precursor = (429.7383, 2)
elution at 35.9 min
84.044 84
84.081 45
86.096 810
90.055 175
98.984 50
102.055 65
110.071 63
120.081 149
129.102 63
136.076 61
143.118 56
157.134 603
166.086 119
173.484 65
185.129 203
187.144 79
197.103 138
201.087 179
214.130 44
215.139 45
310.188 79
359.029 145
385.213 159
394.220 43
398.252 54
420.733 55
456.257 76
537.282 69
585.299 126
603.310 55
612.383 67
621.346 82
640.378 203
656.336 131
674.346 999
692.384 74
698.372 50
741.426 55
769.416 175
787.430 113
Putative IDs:
* ALGRLEEA | very likely, 90%
* AIDRAIEA | long shot, 5%
PTMs: none; Chemical formula: C36H63N11O13; Calculated mass: 857.4607 Da; Precursor mass error: +1.6 ppm; Intensity explained: 73%; Backbone bonds with an ion: 5 of 7; Taxon: Homo sapiens; Measured neutral mass: 857.462 Da
Labelled peaks, taking the likeliest candidate: 90.055 -> y1 +A, 674.346 -> y6, 787.430 -> y7 +L, 394.220 -> y7(2+), 185.129 -> b2 +AL, 398.252 -> b4 +GR, 640.378 -> b6 +LE, 769.416 -> b7 +E, 385.213 -> b7(2+), 201.087 -> y2-H2O, 656.336 -> y6-H2O, 157.134 -> a2, 612.383 -> a6, 741.426 -> a7, 420.733 -> prec-H2O(2+), 214.130 -> GR internal, 456.257 -> GRLE internal, 84.044 -> Imm-E-H2O, 86.096 -> Imm-L/I, 102.055 -> Imm-E

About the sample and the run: The sample comes from Homo sapiens. Recorded for this sample: run type: fraction series; strain: SK-N-MC expressing HLA-A*02:01; material: cells; health: Ewing sarcoma; treatment: interferon gamma; dose: 100 IU/mL; time: 24 h; extract: HLA class I peptides (bb7.2 immunoprecipitation); fraction: 3. The peptides under study were measured in the absence of a protease digestion step. Instrument and fragmentation method: Orbitrap Fusion, HCD.